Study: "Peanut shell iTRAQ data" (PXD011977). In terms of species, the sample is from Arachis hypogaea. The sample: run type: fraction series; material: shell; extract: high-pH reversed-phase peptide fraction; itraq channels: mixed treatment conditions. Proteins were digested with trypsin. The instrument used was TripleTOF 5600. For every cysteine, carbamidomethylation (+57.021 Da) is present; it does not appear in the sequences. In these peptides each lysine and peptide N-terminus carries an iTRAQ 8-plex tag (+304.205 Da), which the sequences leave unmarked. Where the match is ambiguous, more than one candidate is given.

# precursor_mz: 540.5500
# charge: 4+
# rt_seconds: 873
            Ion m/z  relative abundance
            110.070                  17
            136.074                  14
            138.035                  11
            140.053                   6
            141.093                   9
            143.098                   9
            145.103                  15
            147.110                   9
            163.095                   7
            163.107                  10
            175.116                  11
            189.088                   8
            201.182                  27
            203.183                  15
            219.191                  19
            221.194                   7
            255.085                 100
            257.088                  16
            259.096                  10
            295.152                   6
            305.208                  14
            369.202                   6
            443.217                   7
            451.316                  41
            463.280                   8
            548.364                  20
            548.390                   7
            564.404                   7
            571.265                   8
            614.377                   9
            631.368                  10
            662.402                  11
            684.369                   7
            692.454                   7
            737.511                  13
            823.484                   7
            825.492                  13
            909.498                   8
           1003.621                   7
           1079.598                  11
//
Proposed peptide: KHELETELQMHR
Confidence: very likely, 90%
PTMs: only the fixed ones | Chemical formula: C79[13C]14H155N27[15N]2O27S | Monoisotopic mass: 2158.1778 Da | Error: -3.2 ppm | Explained intensity: 14% | Bond coverage: 5 of 11 | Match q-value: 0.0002 | Residues whose order the peaks leave open: H2-E3, L4-E7, L8-Q9, M10-H11
Assignments: 110.070 H immonium | 737.511 b1 | 175.116 y1 | 614.377 b5-H2O^2+ | 1003.621 b3 | 443.217 y3 | 684.369 y5 | 295.152 y2-NH3